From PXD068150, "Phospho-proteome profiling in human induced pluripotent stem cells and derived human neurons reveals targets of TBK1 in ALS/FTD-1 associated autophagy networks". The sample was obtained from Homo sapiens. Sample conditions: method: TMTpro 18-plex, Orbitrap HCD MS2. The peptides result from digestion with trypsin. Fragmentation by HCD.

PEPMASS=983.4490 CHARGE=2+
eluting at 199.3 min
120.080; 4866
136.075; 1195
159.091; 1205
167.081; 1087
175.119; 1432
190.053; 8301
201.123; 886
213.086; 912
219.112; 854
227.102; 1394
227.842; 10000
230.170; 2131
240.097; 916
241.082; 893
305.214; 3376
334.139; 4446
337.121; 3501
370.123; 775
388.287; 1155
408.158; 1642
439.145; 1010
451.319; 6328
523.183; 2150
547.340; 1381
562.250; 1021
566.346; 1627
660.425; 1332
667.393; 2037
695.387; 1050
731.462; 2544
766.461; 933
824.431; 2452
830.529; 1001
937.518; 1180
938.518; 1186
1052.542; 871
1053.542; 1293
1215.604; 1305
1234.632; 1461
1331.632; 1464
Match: (+42.01)-M(+15.99)FADLDYDIEEDK(+304.21)
Posterior probability: 99%
Modified residues: acetylation on the N-terminus, oxidation on M1 and a TMTpro tag on K13; Chemical formula: C80[13C]7H129N15[15N]2O32S; Precursor error: -2.6 ppm; Intensity explained: 55%
Interpreted peaks:
190.05,b1
451.32,y1
120.08,Imm-F
334.14,internal-FAD
337.12,b2
305.21,tag ion
824.43,y4
523.18,b4
408.16,b3
566.35,y2
1215.60,y7
136.08,Imm-Y
938.52,y5 isotope
937.52,y5
695.39,y3
1052.54,y6
219.11,internal-FA